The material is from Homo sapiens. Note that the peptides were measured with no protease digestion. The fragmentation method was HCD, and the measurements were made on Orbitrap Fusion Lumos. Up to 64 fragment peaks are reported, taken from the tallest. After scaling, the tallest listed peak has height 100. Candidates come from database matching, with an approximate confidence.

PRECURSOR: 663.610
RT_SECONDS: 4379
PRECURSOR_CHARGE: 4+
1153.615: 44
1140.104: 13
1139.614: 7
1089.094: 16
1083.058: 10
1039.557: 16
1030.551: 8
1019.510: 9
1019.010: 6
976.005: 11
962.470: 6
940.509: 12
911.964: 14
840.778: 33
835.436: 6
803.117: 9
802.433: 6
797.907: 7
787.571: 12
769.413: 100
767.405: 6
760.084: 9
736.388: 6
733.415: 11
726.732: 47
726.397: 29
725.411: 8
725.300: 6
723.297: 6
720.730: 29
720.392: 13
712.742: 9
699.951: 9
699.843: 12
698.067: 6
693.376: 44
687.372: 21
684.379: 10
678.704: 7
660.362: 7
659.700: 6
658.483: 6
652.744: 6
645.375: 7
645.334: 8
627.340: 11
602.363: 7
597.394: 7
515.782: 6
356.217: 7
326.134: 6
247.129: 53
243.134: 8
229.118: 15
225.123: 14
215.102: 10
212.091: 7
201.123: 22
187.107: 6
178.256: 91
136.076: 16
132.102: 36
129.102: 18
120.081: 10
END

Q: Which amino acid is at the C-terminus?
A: Leucine or isoleucine, L/I.

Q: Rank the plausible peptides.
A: (ac)-SILKIHAREIFDSRGNPTVEVDL 0.99

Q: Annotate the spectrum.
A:
y1+: 132.102
y2+: 247.129
b2+: 243.134
b3+: 356.217
b5+: 597.394
b10++: 602.363
b12++: 733.415
b16++: 940.509
b16+++: 627.340
b18++: 1039.557
b18+++: 693.376
b19++: 1089.094
b19+++: 726.397
b20++: 1153.615
b20+++: 769.413
b21+++: 802.433
b22+++: 840.778
y2-H2O+: 229.118
y18-H2O++: 1019.010
y18-NH3++: 1019.510
b2-H2O+: 225.123
b18-H2O++: 1030.551
int. VD-CO: 187.107
int. TV: 201.123
int. VD: 215.102
immonium F: 120.081
b19+++ M+1: 726.732